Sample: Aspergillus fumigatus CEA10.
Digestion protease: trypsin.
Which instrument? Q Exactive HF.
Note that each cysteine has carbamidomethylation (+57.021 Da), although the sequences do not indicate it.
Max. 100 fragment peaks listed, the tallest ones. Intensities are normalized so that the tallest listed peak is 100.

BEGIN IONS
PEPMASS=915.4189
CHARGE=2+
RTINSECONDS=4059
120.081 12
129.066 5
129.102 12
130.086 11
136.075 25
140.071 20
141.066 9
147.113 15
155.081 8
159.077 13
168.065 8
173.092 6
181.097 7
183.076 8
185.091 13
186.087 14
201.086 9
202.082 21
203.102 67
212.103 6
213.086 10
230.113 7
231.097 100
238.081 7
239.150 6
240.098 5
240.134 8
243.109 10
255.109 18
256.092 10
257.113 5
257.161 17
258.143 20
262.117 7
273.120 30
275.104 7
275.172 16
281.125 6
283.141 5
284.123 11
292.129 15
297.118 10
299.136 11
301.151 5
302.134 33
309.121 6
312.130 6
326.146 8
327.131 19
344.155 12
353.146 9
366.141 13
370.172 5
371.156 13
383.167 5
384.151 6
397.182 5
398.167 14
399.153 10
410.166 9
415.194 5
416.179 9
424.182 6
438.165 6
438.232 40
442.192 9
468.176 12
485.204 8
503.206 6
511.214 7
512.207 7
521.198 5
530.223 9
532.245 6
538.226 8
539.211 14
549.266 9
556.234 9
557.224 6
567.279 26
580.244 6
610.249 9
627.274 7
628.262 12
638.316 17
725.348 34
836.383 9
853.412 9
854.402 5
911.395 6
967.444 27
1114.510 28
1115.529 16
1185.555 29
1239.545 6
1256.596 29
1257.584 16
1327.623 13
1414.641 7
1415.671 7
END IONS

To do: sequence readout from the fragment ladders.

The precursor appears at m/z 915.4189 with charge 2+; its neutral mass is 1828.823 Da.

Reading the y ions from the C-terminus, with water plus a proton (19.018) as the start:
y1 147.113: +128.095 = K
y2 275.172: +128.059 = Q
y3 438.232: +163.060 = Y
y4 567.279: +129.047 = E
y5 638.316: +71.037 = A
y6 725.348: +87.032 = S
y7 853.412: +128.064 = Q
y8 967.444: +114.032 = N
y9 1114.510: +147.066 = F
y10 1185.555: +71.045 = A
y11 1256.596: +71.041 = A
y12 1327.623: +71.027 = A
y13 1414.641: +87.018 = S
From the last y ion up to MH+: 415.19 = residues left unassigned

b series, read from the N-terminus, starting from a proton (1.007):
b2 231.097: +230.090 = a gap (could be E + T, or M + V, in either order)
b3 302.134: +71.037 = A
b4 416.179: +114.045 = N
b5 503.206: +87.027 = S

Sequence with mass gaps: [230.090]ANSAAAFNQSAEYQK.

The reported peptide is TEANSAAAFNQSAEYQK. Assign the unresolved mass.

The gap of 230.090 is TE, calculated 230.090.
Calculated mass 1828.823 Da; observed 1828.823 Da.

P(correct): 0.99
Peak identities:
| m/z | ion |
|---|---|
| 231.10 | b(2) |
| 203.10 | a(2) |
| 438.23 | y(3) |
| 725.35 | y(6) |
| 302.13 | b(3) |
| 273.12 | int. ANS |
| 1185.56 | y(10) |
| 1256.60 | y(11) |
| 1114.51 | y(9) |
| 967.44 | y(8) |
| 567.28 | y(4) |
| 136.08 | Y immonium |
| 202.08 | int. NS |
| 258.14 | y(2)-NH3 |
| 255.11 | int. ANS-H2O |
| 638.32 | y(5) |
| 257.16 | y(2)-H2O |
| 275.17 | y(2) |
| 292.13 | int. YQ |
| 147.11 | y(1) |
| 398.17 | b(4)-H2O |
| 186.09 | int. AN |
| 159.08 | int. SA |
| 1327.62 | y(12) |
| 628.26 | b(7)-NH3 |
| 120.08 | F immonium |
| 344.16 | int. ANSA |
| 129.10 | y(1)-H2O |
| 284.12 | b(3)-H2O |
| 130.09 | y(1)-NH3 |
| 213.09 | b(2)-H2O |
| 399.15 | b(4)-NH3 |
| 243.11 | int. NQ |
| 556.23 | b(6)-H2O |
| 416.18 | b(4) |
| 549.27 | y(4)-H2O |
| 201.09 | int. EA |
| 836.38 | y(7)-NH3 |
| 853.41 | y(7) |
| 141.07 | int. SA-H2O |
| 183.08 | int. EA-H2O |
| 485.20 | b(5)-H2O |
| 627.27 | b(7)-H2O |
| 262.12 | int. FN |
| 230.11 | int. SAA |
| 1414.64 | y(13) |
| 557.22 | b(6)-NH3 |
| 212.10 | int. SAA-H2O |
| 173.09 | int. EA-CO |
| 503.21 | b(5) |
| 1239.55 | y(11)-NH3 |
| 301.15 | int. SAAA |